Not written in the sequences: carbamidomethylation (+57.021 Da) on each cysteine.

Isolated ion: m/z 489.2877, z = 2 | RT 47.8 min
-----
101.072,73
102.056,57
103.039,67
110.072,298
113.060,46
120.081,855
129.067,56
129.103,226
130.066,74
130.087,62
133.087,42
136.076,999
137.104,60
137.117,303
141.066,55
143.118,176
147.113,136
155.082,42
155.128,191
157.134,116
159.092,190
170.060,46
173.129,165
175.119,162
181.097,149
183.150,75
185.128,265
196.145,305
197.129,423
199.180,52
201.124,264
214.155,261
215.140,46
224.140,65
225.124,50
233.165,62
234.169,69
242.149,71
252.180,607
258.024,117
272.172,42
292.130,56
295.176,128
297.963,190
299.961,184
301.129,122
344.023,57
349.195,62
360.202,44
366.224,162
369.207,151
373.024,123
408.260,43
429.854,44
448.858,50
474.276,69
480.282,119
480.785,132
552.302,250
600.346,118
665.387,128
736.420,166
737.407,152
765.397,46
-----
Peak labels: y1 = 155.128; y2 = 252.180; y3 = 366.224; y4 = 552.302; y5 = 665.387; y6 = 736.420; b2 = 242.149; y1-H2O = 137.117; y2-H2O = 234.169; y3-NH3 = 349.195; y6-NH3++ = 360.202; b2-H2O = 224.140; b2-NH3 = 225.124; b3-H2O = 295.176; b4-H2O = 408.260; a1 = 101.072; a2 = 214.155; parent-H2O++ = 480.282; immonium W = 159.092; parent-H2O++ isotope = 480.785
Potential peptides:
#1 QLALWNPK[Label:13C(6)15N(2)], 0.99
Mods: a heavy SILAC label on K8 | Formula: C40[13C]6H72N10[15N]2O11 | Mass error: +2.3 ppm | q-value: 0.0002 | Protein match: Coronin-1C (CORO1C, Q9ULV4) | Residues the ladder does not order: Q1-L2

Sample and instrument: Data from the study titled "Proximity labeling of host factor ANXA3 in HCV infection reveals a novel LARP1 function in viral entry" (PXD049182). Recorded for this sample: organism: Homo sapiens; hepatitis C virus; strain: Huh7.5; material: cell lysate streptavidin pull-down; extract: biotinylated proteins, streptavidin enrichment, in-gel trypsin digest. Proteolytic enzyme: trypsin. The fragmentation method was HCD, and the measurements were made on Q Exactive.